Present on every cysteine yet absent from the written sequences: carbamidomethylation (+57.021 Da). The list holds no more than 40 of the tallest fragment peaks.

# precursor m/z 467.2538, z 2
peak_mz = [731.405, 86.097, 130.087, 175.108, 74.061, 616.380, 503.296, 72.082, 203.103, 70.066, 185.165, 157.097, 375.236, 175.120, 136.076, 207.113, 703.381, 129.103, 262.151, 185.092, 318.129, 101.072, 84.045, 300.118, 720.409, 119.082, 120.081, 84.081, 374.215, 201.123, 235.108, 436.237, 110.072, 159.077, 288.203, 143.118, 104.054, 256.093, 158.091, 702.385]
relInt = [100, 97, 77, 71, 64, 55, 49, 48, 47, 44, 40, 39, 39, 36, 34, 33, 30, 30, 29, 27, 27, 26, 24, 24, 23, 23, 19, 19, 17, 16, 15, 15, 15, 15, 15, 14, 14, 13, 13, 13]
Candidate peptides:
1) TTDLQISR	99%
Mods: none
Elemental formula: C38H68N12O15
Explained intensity: 55%
Measured neutral mass: 932.493 Da
Residues the ladder does not order: none
Matched peaks: 175.120 y1; 262.151 y2; 375.236 y3; 503.296 y4; 616.380 y5; 731.405 y6; 203.103 b2; 318.129 b3; 158.091 y1-NH3; 185.092 b2-H2O; 300.118 b3-H2O; 74.061 a1; 175.108 a2; 201.123 int IS; 84.045 Imm-Q-NH3; 86.097 Imm-L/I; 101.072 Imm-Q

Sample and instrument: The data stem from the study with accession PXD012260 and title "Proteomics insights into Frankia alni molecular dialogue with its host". Sample origin: Frankia alni ACN14a. The proteins were cleaved with trypsin. The measurements were made on Q Exactive.